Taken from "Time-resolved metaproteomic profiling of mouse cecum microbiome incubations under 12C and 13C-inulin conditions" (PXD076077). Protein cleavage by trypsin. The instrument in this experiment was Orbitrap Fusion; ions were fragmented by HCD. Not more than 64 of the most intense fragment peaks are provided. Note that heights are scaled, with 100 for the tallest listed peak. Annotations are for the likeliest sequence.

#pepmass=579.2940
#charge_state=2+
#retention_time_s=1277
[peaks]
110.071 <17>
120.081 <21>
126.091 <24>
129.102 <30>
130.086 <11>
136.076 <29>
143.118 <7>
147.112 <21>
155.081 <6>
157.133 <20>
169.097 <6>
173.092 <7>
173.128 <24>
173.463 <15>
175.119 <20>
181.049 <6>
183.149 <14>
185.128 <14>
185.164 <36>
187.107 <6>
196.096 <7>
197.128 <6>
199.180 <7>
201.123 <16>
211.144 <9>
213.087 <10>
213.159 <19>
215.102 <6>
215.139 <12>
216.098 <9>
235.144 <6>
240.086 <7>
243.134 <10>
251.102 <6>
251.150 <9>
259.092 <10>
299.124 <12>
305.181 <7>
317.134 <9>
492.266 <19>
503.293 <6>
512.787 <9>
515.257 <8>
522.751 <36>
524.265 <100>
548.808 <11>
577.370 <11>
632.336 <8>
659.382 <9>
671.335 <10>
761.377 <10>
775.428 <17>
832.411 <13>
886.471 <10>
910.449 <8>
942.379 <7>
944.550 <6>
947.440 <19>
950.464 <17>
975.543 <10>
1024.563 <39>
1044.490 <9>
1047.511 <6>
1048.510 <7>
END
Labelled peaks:
175.119 y1+
503.293 y4+
632.336 y5+
761.377 y6+
832.411 y7+
947.440 y8+
1044.490 y9+
522.751 y9++
211.144 b2+
183.149 a2+
Candidates: {"IPDAEEINTR": 0.99}
Precursor error: +0.9 ppm
Share of listed intensity explained: 16%
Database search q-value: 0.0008